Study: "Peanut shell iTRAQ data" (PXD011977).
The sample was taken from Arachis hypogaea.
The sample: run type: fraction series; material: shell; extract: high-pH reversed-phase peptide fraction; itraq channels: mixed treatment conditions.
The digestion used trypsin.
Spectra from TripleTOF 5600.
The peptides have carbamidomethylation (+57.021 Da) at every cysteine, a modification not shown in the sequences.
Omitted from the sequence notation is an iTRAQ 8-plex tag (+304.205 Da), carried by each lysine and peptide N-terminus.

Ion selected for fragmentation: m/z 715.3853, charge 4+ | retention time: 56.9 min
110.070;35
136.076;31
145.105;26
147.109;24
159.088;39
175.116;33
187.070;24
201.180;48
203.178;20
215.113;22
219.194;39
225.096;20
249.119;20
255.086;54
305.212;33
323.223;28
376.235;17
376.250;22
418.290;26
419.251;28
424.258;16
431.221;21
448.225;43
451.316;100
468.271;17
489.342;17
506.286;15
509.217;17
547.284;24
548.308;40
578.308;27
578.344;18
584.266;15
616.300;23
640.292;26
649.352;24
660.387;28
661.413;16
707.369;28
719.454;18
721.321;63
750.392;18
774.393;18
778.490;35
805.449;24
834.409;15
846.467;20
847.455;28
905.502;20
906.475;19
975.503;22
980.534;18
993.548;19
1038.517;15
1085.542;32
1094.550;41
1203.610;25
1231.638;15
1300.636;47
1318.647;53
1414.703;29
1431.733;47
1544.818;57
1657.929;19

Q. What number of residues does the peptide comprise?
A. It has 22 residues.

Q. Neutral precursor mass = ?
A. 2857.512 Da, obtained as 4 × (m/z − 1.00728).

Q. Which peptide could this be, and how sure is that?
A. ALMVMEDHSLLLVQQGEIVWSR
Estimated probability: 0.99
Competing matches: nothing close

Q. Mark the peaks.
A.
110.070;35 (Imm-H)
136.076;31 (?)
145.105;26 (?)
147.109;24 (?)
159.088;39 (?)
175.116;33 (y1)
187.070;24 (?)
201.180;48 (?)
203.178;20 (?)
215.113;22 (?)
219.194;39 (?)
225.096;20 (?)
249.119;20 (?)
255.086;54 (?)
305.212;33 (whole tag)
323.223;28 (?)
376.235;17 (?)
376.250;22 (b1)
418.290;26 (?)
419.251;28 (?)
424.258;16 (?)
431.221;21 (?)
448.225;43 (y3)
451.316;100 (?)
468.271;17 (?)
489.342;17 (b2)
506.286;15 (?)
509.217;17 (?)
547.284;24 (?)
548.308;40 (?)
578.308;27 (?)
578.344;18 (?)
584.266;15 (?)
616.300;23 (b8^2)
640.292;26 (?)
649.352;24 (y11-NH3^2)
660.387;28 (y5)
661.413;16 (?)
707.369;28 (b10-H2O^2)
719.454;18 (b4)
721.321;63 (?)
750.392;18 (?)
774.393;18 (?)
778.490;35 (?)
805.449;24 (y14-H2O^2)
834.409;15 (?)
846.467;20 (?)
847.455;28 (?)
905.502;20 (?)
906.475;19 (?)
975.503;22 (?)
980.534;18 (?)
993.548;19 (?)
1038.517;15 (?)
1085.542;32 (y9-NH3)
1094.550;41 (b7)
1203.610;25 (?)
1231.638;15 (?)
1300.636;47 (b9-H2O)
1318.647;53 (b9)
1414.703;29 (?)
1431.733;47 (b10)
1544.818;57 (b11)
1657.929;19 (b12)

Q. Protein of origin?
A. ER membrane protein complex subunit 1 (Ahy_A10g048168, A0A445B4I2), residues 385 to 406 (other genes whose proteins hold it: 1).

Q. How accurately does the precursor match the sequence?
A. The calculated m/z comes out at 715.3857, for an error of -0.6 ppm.